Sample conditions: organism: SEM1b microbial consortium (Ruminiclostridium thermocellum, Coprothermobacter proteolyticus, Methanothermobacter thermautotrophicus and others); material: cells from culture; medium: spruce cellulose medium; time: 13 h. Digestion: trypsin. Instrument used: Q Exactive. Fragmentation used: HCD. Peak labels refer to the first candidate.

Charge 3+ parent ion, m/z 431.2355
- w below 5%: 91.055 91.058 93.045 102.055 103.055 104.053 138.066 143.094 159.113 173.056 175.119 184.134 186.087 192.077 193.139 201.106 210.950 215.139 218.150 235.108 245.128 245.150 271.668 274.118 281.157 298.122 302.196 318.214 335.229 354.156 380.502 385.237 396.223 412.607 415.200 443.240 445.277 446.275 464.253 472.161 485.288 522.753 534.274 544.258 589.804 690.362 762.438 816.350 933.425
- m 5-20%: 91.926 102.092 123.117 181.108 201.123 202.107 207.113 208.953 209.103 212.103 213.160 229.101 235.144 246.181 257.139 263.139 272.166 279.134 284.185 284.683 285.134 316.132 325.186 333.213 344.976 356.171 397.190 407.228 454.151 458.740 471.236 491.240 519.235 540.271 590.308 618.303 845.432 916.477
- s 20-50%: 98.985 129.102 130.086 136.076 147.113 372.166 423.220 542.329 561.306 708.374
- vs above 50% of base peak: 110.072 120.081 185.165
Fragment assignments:
m/z 147.11: y1
m/z 246.18: y2
m/z 333.21: y3
m/z 464.25: y4
m/z 561.31: y5
m/z 281.16: y5^2
m/z 708.37: y6
m/z 845.43: y7
m/z 423.22: y7^2
m/z 916.48: y8
m/z 458.74: y8^2
m/z 540.27: y9^2
m/z 589.80: y10^2
m/z 213.16: b2
m/z 129.10: y1-18
m/z 130.09: y1-17
m/z 690.36: y6-18
m/z 471.24: b8-18^2
m/z 185.17: a2
m/z 181.11: int(AH-28)
m/z 201.11: int(PM-28)
m/z 207.11: int(YA-28)
m/z 209.10: int(AH)
m/z 229.10: int(PM)
m/z 235.11: int(YA)
m/z 235.14: int(VY-28)
m/z 245.13: int(FP)
m/z 257.14: int(HF-28)
m/z 263.14: int(VY)
m/z 285.13: int(HF)
m/z 298.12: int(PMS-18)
m/z 316.13: int(PMS)
m/z 356.17: int(AHF)
m/z 372.17: int(YAH)
m/z 415.20: int(PMSV)
m/z 519.24: int(YAHF)
m/z 104.05: immonium M
m/z 110.07: immonium H
m/z 120.08: immonium F
m/z 136.08: immonium Y
m/z 590.31: y10^2 13C
ID: IVYAHFPMSVK - 99%
PTMs: none | Elemental formula: C62H94N14O14S | Bond coverage: 10 of 10 | Observed mass: 1290.685 Da | Order not fixed by the main ion series: none